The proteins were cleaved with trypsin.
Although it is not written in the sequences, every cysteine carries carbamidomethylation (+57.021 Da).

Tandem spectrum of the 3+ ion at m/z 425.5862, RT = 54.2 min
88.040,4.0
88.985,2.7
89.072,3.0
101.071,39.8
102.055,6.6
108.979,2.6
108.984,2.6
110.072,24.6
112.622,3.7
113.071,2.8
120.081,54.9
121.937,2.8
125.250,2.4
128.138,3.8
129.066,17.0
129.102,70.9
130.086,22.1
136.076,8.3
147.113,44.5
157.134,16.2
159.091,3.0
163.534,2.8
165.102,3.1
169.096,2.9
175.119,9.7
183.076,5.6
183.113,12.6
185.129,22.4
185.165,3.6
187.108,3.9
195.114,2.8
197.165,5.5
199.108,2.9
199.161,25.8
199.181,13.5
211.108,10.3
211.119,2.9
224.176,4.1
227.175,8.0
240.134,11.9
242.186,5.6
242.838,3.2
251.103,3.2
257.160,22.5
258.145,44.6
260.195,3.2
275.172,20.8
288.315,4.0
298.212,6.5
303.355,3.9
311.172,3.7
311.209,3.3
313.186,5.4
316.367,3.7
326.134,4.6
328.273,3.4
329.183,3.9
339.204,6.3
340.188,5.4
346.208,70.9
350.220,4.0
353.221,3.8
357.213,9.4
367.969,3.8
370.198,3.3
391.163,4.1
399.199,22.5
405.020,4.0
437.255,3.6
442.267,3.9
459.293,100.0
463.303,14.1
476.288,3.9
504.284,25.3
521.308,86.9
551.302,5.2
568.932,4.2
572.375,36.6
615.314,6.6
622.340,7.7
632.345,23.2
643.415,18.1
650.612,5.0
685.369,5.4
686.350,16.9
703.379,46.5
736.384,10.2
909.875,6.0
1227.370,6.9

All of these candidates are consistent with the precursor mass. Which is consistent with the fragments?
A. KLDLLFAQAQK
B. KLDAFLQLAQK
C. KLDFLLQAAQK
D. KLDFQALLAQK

D
b and y ions matched to peaks: 5 for A, 6 for B, 6 for C and 11 for D.

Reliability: 0.99
Matched peaks: 88.040 [immonium D], 101.071 [immonium Q], 120.081 [immonium F], 129.102 [y1-H2O], 130.086 [y1-NH3], 147.113 [y1], 157.134 [int. AL-CO], 185.129 [int. AL], 199.181 [int. LL-CO], 224.176 [b2-H2O], 227.175 [int. LL], 242.186 [b2], 257.160 [y2-H2O], 258.145 [y2-NH3], 275.172 [y2], 298.212 [int. ALL], 313.186 [int. QAL], 329.183 [y3-NH3], 339.204 [b3-H2O], 340.188 [b3-NH3], 346.208 [y3], 357.213 [b3], 391.163 [int. DFQ], 442.267 [y4-NH3], 459.293 [y4], 476.288 [a4], 504.284 [b4], 572.375 [y5], 615.314 [b5-NH3], 632.345 [b5], 643.415 [y6], 685.369 [b6-H2O], 686.350 [b6-NH3], 703.379 [b6]